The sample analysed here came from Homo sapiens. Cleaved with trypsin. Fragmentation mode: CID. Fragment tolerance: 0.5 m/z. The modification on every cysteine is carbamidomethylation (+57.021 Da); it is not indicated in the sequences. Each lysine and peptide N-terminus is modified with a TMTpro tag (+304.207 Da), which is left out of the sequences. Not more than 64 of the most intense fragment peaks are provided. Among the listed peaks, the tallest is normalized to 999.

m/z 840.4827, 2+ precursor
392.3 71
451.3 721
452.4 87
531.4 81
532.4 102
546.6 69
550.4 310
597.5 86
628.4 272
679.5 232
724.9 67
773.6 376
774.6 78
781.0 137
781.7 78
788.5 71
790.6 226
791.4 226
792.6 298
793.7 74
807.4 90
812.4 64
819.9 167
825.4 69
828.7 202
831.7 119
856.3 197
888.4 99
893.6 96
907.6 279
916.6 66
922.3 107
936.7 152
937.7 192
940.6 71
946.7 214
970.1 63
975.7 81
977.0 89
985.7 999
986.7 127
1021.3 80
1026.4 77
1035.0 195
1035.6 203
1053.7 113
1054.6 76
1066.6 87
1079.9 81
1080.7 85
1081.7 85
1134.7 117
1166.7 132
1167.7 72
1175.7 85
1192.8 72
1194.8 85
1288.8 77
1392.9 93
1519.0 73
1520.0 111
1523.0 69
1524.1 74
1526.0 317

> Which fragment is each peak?
y7 (773.6); y8 (888.4); y11 (1175.7); y12 (1288.8); b1 (392.3); b4 (679.5); b5 (792.6); b6 (907.6); b8 (1079.9); b9 (1192.8); b11 (1392.9); precursor-H2O++ (831.7); b5 isotope (793.7)

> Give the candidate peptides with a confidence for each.
SLSSLDTALAELR
Probability correct: 99%

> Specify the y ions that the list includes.
y7, y8, y11 and y12.

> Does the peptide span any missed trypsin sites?
Missed cleavages: none.